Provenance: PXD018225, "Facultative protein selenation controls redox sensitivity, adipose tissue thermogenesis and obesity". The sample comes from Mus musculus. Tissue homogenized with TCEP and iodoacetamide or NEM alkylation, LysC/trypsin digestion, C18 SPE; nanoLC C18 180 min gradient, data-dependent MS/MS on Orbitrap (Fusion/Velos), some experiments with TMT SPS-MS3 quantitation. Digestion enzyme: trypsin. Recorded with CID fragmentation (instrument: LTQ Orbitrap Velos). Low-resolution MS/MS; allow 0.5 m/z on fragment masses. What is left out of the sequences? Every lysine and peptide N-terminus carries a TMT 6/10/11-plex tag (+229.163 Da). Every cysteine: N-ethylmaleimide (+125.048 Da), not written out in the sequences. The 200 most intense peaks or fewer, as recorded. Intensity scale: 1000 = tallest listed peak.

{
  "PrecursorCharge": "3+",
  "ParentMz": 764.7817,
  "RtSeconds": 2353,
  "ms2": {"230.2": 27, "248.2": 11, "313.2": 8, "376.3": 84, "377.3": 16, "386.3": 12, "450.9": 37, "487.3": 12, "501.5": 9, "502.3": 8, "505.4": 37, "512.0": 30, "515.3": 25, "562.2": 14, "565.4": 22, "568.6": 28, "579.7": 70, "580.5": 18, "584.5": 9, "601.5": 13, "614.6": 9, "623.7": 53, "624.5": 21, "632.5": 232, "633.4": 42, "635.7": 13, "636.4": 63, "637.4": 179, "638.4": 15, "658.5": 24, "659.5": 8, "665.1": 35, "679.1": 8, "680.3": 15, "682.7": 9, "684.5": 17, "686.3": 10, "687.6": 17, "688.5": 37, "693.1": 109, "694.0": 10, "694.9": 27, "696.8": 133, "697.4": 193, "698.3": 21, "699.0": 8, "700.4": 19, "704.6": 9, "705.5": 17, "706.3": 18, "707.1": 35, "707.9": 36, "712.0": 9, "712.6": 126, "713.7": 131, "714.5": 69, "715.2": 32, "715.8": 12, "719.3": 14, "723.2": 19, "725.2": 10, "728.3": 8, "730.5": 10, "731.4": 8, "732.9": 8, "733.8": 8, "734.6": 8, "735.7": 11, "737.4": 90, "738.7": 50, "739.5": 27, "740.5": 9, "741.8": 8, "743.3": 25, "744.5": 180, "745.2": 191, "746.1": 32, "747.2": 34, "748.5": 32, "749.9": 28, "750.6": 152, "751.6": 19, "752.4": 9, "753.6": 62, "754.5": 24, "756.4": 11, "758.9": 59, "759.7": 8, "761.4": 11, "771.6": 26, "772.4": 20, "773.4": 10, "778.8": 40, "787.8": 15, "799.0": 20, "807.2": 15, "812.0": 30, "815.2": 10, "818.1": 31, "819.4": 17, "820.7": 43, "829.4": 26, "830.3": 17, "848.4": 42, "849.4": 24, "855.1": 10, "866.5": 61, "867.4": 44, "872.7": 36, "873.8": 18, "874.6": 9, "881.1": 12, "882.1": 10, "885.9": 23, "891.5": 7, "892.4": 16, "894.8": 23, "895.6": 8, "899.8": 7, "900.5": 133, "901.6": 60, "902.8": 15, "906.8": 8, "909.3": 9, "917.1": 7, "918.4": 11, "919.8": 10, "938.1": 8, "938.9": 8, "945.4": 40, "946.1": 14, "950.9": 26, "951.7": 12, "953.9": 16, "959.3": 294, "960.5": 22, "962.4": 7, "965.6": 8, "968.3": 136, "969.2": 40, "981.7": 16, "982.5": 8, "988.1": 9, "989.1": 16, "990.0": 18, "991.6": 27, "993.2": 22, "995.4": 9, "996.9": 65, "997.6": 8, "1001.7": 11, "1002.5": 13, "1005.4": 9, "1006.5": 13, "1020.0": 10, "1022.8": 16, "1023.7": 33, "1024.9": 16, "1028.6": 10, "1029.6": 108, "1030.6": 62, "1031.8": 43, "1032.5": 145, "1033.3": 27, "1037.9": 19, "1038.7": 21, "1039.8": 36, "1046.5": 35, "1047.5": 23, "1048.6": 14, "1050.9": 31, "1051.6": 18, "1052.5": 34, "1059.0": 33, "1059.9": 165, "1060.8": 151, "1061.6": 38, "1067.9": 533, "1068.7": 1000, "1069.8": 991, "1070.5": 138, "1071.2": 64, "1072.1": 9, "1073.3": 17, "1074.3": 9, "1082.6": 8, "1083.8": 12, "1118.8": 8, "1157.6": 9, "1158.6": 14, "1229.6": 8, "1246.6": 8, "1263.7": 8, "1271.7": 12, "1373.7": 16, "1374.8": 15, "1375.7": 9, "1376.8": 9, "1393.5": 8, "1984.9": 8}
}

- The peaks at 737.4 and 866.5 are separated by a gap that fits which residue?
  Delta = 129.1; match: glutamate (E) (residue mass 129.0).

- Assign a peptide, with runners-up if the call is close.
  AKLEEQLRETMEK (near certain, 99%)

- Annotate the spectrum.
  y1 (376.3), y2 (505.4), y3 (636.4), y4 (737.4), y5 (866.5), y6^2 (512.0), y7^2 (568.6), y8^2 (632.5), y9^2 (696.8), y11^2 (818.1), b2 (658.5), b3 (771.6), b4 (900.5), b4^2 (450.9), b5 (1029.6), b5^2 (515.3), b8^2 (713.7), b11^2 (894.8), b12^2 (959.3), y5-H2O (848.4), precursor-H2O^3 (758.9), y1 M+1 (377.3), b2 M+1 (659.5), b4 M+1 (901.6), b5 M+1 (1030.6)

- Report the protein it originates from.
  GrpE protein homolog 1, mitochondrial (Grpel1, Q99LP6), residues 65 to 77.

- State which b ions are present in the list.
  b2, b3, b4, b5, b8, b11 and b12.

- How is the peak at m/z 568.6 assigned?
  m/z 568.6 is due to y7^2, that is, the last 7 residues (LRETMEK), charge 2+.